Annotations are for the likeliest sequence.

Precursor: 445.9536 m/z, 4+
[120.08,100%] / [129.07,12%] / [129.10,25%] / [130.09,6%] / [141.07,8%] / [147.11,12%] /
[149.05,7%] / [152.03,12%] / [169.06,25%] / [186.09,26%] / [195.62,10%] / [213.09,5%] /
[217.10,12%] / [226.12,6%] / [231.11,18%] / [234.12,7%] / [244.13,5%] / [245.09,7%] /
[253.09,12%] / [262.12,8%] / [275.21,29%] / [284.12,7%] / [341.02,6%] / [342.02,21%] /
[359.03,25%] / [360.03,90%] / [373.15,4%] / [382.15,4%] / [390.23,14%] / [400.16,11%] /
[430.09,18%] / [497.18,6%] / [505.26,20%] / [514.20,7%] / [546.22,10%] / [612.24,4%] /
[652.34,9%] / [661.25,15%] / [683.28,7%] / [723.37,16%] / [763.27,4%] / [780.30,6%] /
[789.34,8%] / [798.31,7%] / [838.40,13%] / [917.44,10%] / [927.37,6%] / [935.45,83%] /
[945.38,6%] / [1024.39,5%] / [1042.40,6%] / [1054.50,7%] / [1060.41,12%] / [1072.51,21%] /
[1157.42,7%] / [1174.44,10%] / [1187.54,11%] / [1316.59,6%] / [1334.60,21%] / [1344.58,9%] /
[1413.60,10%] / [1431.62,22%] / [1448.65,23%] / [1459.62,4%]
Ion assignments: 147.11 = y1, 275.21 = y2, 390.23 = y3, 195.62 = y3(2+), 505.26 = y4, 652.34 = y5, 723.37 = y6, 838.40 = y7, 935.45 = y8, 1072.51 = y9, 1187.54 = y10, 1334.60 = y11, 1448.65 = y12, 186.09 = b2, 129.10 = y1-H2O, 130.09 = y1-NH3, 244.13 = y4-H2O(2+), 917.44 = y8-H2O, 1054.50 = y9-H2O, 1316.59 = y11-H2O, 1431.62 = y12-NH3, 169.06 = b2-NH3, 213.09 = internal PD, 234.12 = internal FN-CO, 253.09 = internal DH, 262.12 = internal FN, 284.12 = internal PDA, 400.16 = internal FDH, 514.20 = internal NFDH, 546.22 = internal PDAFD, 661.25 = internal PDAFDD, 120.08 = F immonium
Possible identities:
1. GQFNFDHPDAFDDKK (0.99)
Modifications: none | Formula: C80H109N21O26 | Error: +0.0 ppm | Intensity explained: 62% | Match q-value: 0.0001 | Residues the ladder does not order: G1-Q2

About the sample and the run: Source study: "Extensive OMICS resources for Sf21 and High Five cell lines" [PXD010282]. Organisms in this study: Spodoptera frugiperda and Trichoplusia ni. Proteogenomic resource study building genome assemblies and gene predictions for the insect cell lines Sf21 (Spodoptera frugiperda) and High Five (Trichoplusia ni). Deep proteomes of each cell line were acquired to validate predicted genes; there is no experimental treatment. Peptides were produced with trypsin as the protease. The peak lists were processed by MaxQuant, which moves fragments of known charge to their 1+ m/z.